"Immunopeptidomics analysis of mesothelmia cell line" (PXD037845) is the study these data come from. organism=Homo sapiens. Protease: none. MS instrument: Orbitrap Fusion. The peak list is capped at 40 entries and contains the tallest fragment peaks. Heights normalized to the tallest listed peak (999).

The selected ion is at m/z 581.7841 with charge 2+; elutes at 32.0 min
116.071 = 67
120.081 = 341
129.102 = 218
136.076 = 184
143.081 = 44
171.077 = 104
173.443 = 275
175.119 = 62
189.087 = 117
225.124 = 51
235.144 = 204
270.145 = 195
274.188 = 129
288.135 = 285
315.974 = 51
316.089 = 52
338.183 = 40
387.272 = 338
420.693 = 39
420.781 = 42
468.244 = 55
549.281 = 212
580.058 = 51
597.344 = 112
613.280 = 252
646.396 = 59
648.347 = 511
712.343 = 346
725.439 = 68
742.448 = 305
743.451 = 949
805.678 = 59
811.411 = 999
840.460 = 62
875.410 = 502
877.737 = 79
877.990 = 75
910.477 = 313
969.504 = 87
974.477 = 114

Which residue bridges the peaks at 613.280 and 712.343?
The separation is 99.063, consistent with valine (V) at residue mass 99.068.

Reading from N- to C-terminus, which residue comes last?
R (arginine).

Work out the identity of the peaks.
[(811.411, "y6-CH4SO"), (648.347, "y5-CH4SO"), (875.410, "y6"), (712.343, "y5"), (910.477, "y7-CH4SO"), (613.280, "y4"), (549.281, "y4-CH4SO"), (270.145, "b3-H2O"), (136.076, "Y immonium"), (189.087, "b2"), (974.477, "y7"), (171.077, "b2-H2O"), (175.119, "y1"), (338.183, "y2")]

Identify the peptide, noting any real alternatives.
STVYVM[Oxidation]QYR
Match confidence: high, 99%

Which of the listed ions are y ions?
y1, y2, y4, y5, y6 and y7.

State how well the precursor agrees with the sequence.
The calculated value is m/z 581.7817, and the resulting error is +4.1 ppm.

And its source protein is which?
Progestin and adipoQ receptor family member 3 (PAQR3, Q6TCH7), residues 291 to 299.

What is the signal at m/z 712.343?
At m/z 712.343 the ion is y5, which denotes the last 5 residues (VMQYR), charge 1+.